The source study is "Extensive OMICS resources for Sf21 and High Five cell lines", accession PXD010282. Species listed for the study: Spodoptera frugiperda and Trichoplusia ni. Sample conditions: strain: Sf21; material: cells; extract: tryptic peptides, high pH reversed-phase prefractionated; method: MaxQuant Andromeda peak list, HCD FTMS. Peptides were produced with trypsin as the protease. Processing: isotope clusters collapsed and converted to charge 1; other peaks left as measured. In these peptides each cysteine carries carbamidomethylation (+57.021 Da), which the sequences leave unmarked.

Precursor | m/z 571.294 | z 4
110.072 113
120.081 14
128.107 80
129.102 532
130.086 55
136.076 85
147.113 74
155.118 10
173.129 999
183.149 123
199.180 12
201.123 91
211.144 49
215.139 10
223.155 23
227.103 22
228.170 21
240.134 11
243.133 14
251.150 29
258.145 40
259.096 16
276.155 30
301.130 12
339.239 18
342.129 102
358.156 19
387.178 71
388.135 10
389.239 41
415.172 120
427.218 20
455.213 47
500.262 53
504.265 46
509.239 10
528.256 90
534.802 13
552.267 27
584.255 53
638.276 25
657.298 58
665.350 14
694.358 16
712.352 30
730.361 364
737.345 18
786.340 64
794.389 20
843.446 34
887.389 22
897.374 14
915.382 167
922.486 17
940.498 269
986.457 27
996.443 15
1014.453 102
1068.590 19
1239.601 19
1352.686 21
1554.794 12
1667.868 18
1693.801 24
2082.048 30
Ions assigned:
- a2, 173.129
- y1-H2O, 129.102
- y6, 730.361
- y8, 940.498
- internal-PL-CO, 183.149
- internal-GGYH, 415.172
- immonium H, 110.072
- internal-PED, 342.129
- b2, 201.123
- immonium Y, 136.076
- y1, 147.113
- y1-NH3, 130.086
- internal-PEDLE, 584.255
- internal-PL, 211.144
- internal-LPED, 455.213
- y4, 504.265
- y3, 389.239
- b3, 258.145
- y7, 843.446
- y2, 276.155
- y6-H2O, 712.352
- y18, 2082.048
- internal-HI, 251.150
- internal-PLPED, 552.267
- b9, 986.457
- internal-HI-CO, 223.155
- internal-PE, 227.103
- internal-VK, 228.170
- y9, 1068.590
- internal-KPL, 339.239
- y14, 1667.868
- y8-H2O, 922.486
- internal-IE, 243.133
- internal-PLPEDL, 665.350
- y9++, 534.802
- internal-YH, 301.130
- y13, 1554.794
- b3-H2O, 240.134
- internal-HIEE, 509.239
- internal-IE-CO, 215.139
- internal-EEE, 388.135
Putative peptide: SIGGYHIEEEVKPLPEDLEK (prob. 99%)
Modified residues: none
Backbone bonds with an ion: 13 of 19
Measured neutral mass: 2281.147 Da